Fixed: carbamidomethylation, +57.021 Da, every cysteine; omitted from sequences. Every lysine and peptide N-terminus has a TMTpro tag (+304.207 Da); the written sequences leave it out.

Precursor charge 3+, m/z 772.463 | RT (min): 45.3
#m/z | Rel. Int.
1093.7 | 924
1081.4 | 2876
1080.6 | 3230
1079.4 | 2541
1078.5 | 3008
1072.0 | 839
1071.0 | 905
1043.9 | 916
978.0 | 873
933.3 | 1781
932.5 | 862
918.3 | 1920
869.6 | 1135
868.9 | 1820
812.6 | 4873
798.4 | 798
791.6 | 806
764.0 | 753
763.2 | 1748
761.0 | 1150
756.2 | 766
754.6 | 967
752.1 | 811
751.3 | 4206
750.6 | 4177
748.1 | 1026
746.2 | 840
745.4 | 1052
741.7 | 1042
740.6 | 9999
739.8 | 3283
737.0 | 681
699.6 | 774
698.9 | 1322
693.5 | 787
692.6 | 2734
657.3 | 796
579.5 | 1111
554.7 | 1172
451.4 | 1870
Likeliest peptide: KQLECEQVLQK (0.99)
Modifications: only the fixed ones
Explained intensity: 25%
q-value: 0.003
Source protein: tRNA (uracil-5-)-methyltransferase homolog A (TRMT2A, Q8IZ69)
Position in protein: 187-197
Taxon: Homo sapiens
Order not fixed by the main ion series: K1-E4, C5-E6
What each peak is: 451.4 [y1 +K], 579.5 [y2 +Q], 692.6 [y3 +L], 791.6 [y4 +V], 554.7 [b4^2], 698.9 [b6^2 +CE], 763.2 [b7^2 +Q], 812.6 [b8^2 +V], 933.3 [b10^2 +LQ], 693.5 [y3 isotope]

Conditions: The sample is from Homo sapiens. Conditions of this sample: strain: Ramos; material: cells. Digest: trypsin. Fragmentation used: CID. The fragment scans are low resolution (about ±0.5 m/z).